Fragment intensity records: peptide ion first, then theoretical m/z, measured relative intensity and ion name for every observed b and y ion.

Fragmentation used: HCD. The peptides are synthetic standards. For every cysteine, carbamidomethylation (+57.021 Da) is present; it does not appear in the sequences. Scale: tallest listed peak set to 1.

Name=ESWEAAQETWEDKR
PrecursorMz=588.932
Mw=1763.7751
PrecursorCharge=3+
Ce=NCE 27
Product m/z	intensity	label
152.1106	0.02	y2^2+
175.1190	0.03	y1
209.6241	0.01	y3^2+
217.0819	0.05	b2
274.1454	0.01	y4^2+
303.2139	0.20	y2
367.1850	0.01	y5^2+
403.1612	0.02	b3
417.7089	0.04	y6^2+
418.2408	0.03	y3
482.2302	0.06	y7^2+
532.2038	0.02	b4
546.2595	0.15	y8^2+
547.2834	0.06	y4
581.7780	0.58	y9^2+
603.2409	0.01	b5
617.2966	1.00	y10^2+
681.8179	0.67	y11^2+
733.3628	0.09	y5
774.8575	0.27	y12^2+
818.3735	0.06	y13^2+
834.4105	0.11	y6
931.3792	0.01	b8
963.4531	0.10	y7
1091.5116	0.03	y8
1162.5487	0.02	y9
1233.5858	0.02	y10
1362.6284	0.01	y11

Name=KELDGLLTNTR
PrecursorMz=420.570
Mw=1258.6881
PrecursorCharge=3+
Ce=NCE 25
Product m/z	intensity	label
175.1190	0.05	y1
246.1323	0.06	y4^2+
258.1448	0.03	b2
272.1423	0.01	b5^2+
276.1666	0.06	y2
302.6743	0.07	y5^2+
328.6843	0.01	b6^2+
371.2289	0.04	b3
390.2096	0.27	y3
435.7502	0.02	b8^2+
486.2558	0.04	b4
491.2572	1.00	y4
492.7717	0.01	b9^2+
543.2773	0.36	b5
604.3413	0.36	y5
656.3614	0.69	b6
769.4454	0.09	b7

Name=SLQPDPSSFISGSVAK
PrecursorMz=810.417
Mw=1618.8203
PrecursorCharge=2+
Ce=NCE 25
Product m/z	intensity	label
147.1128	0.05	y1
201.1234	0.26	b2
218.1499	0.06	y2
317.2183	0.01	y3
329.1819	0.34	b3
404.2504	0.01	y4
426.2347	0.01	b4
461.2718	0.02	y5
540.2902	0.12	y11^2+
541.2617	0.01	b5
548.3038	0.07	y6
597.8037	0.01	y12^2+
638.3144	0.01	b6
646.3301	0.45	y13^2+
661.3879	0.02	y7
710.3594	0.20	y14^2+
808.4564	0.04	y8
895.4883	0.04	y9
959.4469	0.01	b9
982.5204	0.02	y10
1072.5310	0.01	b10
1079.5731	0.26	y11
1159.5630	0.01	b11
1194.6001	0.03	y12
1291.6528	1.00	y13
1402.6849	0.02	b14
1419.7114	0.02	y14
1473.7220	0.03	b15

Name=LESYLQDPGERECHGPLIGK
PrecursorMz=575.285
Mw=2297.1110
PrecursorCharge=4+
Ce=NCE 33
Product m/z	intensity	label
147.1128	0.03	y1
204.1343	0.10	y2
243.1339	0.25	b2
317.2183	0.08	y3
330.1660	0.05	b3
361.2214	0.01	y7^2+
430.3024	0.01	y4
441.2367	0.01	y8^2+
483.9138	0.20	y13^3+
493.2293	0.02	b4
522.2560	0.01	y14^3+
527.3552	0.06	y5
583.8086	0.02	y10^2+
584.3766	0.10	y6
602.6370	0.02	y16^3+
606.3134	0.01	b5
648.3299	0.01	y11^2+
656.9914	0.01	y17^3+
661.3073	0.04	b17^3+
676.8406	0.05	y12^2+
718.0091	0.01	b19^3+
721.4355	0.02	y7
725.3670	1.00	y13^2+
782.8805	0.14	y14^2+
846.9097	0.15	y15^2+
881.4662	0.01	y8
903.4518	0.17	y16^2+
984.9835	0.01	y17^2+
1028.4995	0.01	y18^2+
1449.7267	0.01	y13

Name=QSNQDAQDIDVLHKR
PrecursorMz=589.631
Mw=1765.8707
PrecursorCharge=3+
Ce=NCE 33
Product m/z	intensity	label
175.1190	0.84	y1
216.0979	0.28	b2
220.6400	0.21	y3^2+
277.1821	0.14	y4^2+
303.2139	0.29	y2
326.7163	0.31	y5^2+
330.1408	0.20	b3
384.2298	0.25	y6^2+
440.2728	0.70	y3
440.7718	0.50	y7^2+
498.2853	0.45	y8^2+
553.3569	0.79	y4
562.3146	0.26	y9^2+
597.8331	0.71	y10^2+
652.4253	0.40	y5
655.3466	0.80	y11^2+
767.4523	1.00	y6
776.3973	0.12	y13^2+
819.9133	0.24	y14^2+
880.5363	0.40	y7
995.5632	0.52	y8
1123.6218	0.09	y9
1194.6589	0.09	y10

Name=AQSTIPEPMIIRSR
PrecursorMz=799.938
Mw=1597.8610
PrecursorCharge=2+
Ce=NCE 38
Product m/z	intensity	label
175.1190	0.54	y1
200.1030	1.00	b2
262.1510	0.09	y2
287.1350	0.23	b3
388.1827	0.07	b4
436.7604	0.63	y7^2+
501.2817	0.05	y8^2+
549.8080	0.52	y9^2+
606.3501	0.11	y10^2+
644.4202	0.06	y5
700.3900	0.07	y12^2+
872.5135	0.42	y7
1001.5561	0.09	y8
1098.6088	0.86	y9
1211.6929	0.07	y10
1399.7726	0.06	y12

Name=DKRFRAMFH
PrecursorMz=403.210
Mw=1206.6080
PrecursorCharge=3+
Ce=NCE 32
Product m/z	intensity	label
156.0768	1.00	y1
244.1292	0.02	b2
303.1452	0.05	y2
352.2036	0.03	b5^2+
387.7221	0.02	b6^2+
404.6998	0.04	y6^2+
453.2423	0.09	b7^2+
526.7766	0.07	b8^2+

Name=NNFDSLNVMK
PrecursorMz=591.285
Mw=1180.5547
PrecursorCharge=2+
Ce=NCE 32
Product m/z	intensity	label
147.1128	0.71	y1
229.0931	0.68	b2
278.1533	0.51	y2
376.1616	0.19	b3
377.2217	0.11	y3
491.2646	0.45	y4
604.3487	0.20	y5
691.3807	0.60	y6
806.4077	1.00	y7
953.4761	0.73	y8
1067.5190	0.11	y9

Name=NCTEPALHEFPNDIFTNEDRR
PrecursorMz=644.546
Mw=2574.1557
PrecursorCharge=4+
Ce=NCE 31
Product m/z	intensity	label
166.1137	0.33	y2^2+
175.1190	0.10	y1
223.6271	0.02	y3^2+
275.0808	0.23	b2
331.2201	0.13	y2
395.6937	0.02	y6^2+
459.5566	0.06	y11^3+
469.2279	0.06	y7^2+
505.1711	0.02	b4
525.7700	0.20	y8^2+
575.2896	0.02	y4
583.2834	0.04	y9^2+
597.2799	0.31	y14^3+
634.9746	0.13	y15^3+
640.3049	0.05	y10^2+
658.6536	0.08	y16^3+
688.8313	0.40	y11^2+
689.3325	0.31	y5
691.0046	1.00	y17^3+
734.0188	0.05	y18^3+
762.3655	0.38	y12^2+
767.7014	0.15	y19^3+
821.0449	0.03	y20^3+
826.8868	0.43	y13^2+
895.4163	0.35	y14^2+
937.4486	0.02	y7
951.9583	0.09	y15^2+
987.4769	0.05	y16^2+
1036.0032	0.14	y17^2+

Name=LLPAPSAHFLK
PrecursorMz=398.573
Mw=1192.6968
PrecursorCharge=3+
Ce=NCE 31
Product m/z	intensity	label
147.1128	0.19	y1
227.1754	0.25	b2
260.1969	0.12	y2
272.6657	0.03	y4^2+
308.1843	0.01	y5^2+
351.7003	0.02	y6^2+
400.2267	1.00	y7^2+
407.2653	0.16	y3
435.7452	0.10	y8^2+
484.2716	0.05	y9^2+
524.3029	0.02	b10^2+
544.3242	0.15	y4
615.3613	0.15	y5
702.3933	0.37	y6
799.4461	0.86	y7
870.4832	0.17	y8

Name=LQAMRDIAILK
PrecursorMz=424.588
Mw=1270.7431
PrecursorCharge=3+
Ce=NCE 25
Product m/z	intensity	label
147.1128	0.11	y1
187.1441	0.01	y3^2+
222.6627	0.01	y4^2+
242.1499	0.12	b2
260.1969	0.10	y2
300.6679	0.01	b5^2+
313.1870	0.01	b3
358.1814	0.01	b6^2+
373.2809	0.02	y3
414.7234	0.01	b7^2+
414.7687	0.01	y7^2+
444.3181	0.02	y4
450.2420	0.02	b8^2+
480.2890	0.06	y8^2+
506.7841	0.01	b9^2+
515.8075	1.00	y9^2+
557.4021	0.02	y5
563.3260	0.01	b10^2+
579.8368	0.60	y10^2+
672.4291	0.01	y6
715.3556	0.01	b6
828.4396	0.01	b7
899.4767	0.05	b8
959.5707	0.01	y8
1012.5608	0.03	b9

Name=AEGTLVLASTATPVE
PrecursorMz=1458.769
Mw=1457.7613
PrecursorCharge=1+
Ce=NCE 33
Product m/z	intensity	label
201.0870	0.18	b2
247.1288	0.10	y2
258.1085	0.21	b3
344.1816	1.00	y3
359.1561	0.37	b4
445.2293	0.35	y4
472.2402	0.57	b5
571.3086	0.88	b6
684.3926	0.47	b7
755.4298	0.41	b8
842.4618	0.09	b9
943.5095	0.06	b10

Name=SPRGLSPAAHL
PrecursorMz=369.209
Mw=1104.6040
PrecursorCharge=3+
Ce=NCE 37
Product m/z	intensity	label
132.1019	0.06	y1
171.1002	0.02	b3^2+
185.0921	0.05	b2
199.6110	0.02	b4^2+
254.6475	0.29	y5^2+
256.1530	0.08	b5^2+
269.1608	1.00	y2
299.6690	0.02	b6^2+
340.1979	0.29	y3
341.1932	0.16	b3
348.1954	0.01	b7^2+
398.2146	0.33	b4
411.2350	0.38	y4
508.2878	0.27	y5
511.2987	0.49	b5
595.3198	0.02	y6
598.3307	0.20	b6
766.4206	0.01	b8